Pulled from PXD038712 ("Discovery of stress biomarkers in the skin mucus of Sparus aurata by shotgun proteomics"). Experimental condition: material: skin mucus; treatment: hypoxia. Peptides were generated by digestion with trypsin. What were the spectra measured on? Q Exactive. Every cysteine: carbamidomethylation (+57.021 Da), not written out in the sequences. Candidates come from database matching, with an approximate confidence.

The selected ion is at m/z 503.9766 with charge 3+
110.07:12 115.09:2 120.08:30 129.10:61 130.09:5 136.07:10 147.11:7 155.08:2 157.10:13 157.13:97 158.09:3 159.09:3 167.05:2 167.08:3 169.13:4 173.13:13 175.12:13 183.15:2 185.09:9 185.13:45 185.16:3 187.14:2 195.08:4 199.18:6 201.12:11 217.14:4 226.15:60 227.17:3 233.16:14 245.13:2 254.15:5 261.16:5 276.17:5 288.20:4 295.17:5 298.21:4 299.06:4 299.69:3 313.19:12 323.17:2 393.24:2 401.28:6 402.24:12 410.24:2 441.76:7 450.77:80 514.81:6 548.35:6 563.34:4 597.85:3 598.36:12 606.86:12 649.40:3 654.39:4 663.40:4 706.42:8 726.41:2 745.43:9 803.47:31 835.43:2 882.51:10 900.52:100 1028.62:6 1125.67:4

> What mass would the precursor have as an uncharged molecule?
By the relation M = (m/z − 1.00728) × 3, M is 1508.908 Da.

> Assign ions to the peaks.
y1 +R at 175.12; y2 +L at 288.20; y3 +L at 401.28; y4 +F at 548.35; y5 +T at 649.40; y6 +G at 706.42; y7 +P at 803.47; y7 2+ at 402.24; y8 +P at 900.52; y8 2+ at 450.77; y9 +K at 1028.62; y9 2+ at 514.81; y10 +P at 1125.67; y10 2+ at 563.34; y11 2+ +S at 606.86; y12 2+ +L at 663.40; b2 +AL at 185.13; b3 +L at 298.21; y1-NH3 at 158.09; y7-H2O 2+ at 393.24; y8-H2O at 882.51; y8-H2O 2+ at 441.76; y11-H2O 2+ at 597.85; y12-H2O 2+ at 654.39; a2 at 157.13; int. PG at 155.08; int. SP-CO at 157.10; int. SP-H2O at 167.08; int. LS-CO at 173.13; int. SP at 185.09; int. LL-CO at 199.18; int. LS at 201.12; int. PK at 226.15; int. LL at 227.17; int. FL-CO at 233.16; int. FL at 261.16; int. SPK-H2O at 295.17; int. SPK at 313.19; int. SPKP at 410.24; imm(F) at 120.08

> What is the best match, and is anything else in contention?
ALLSPKPPGTFLLR
P(correct): 0.99
Next best: n/a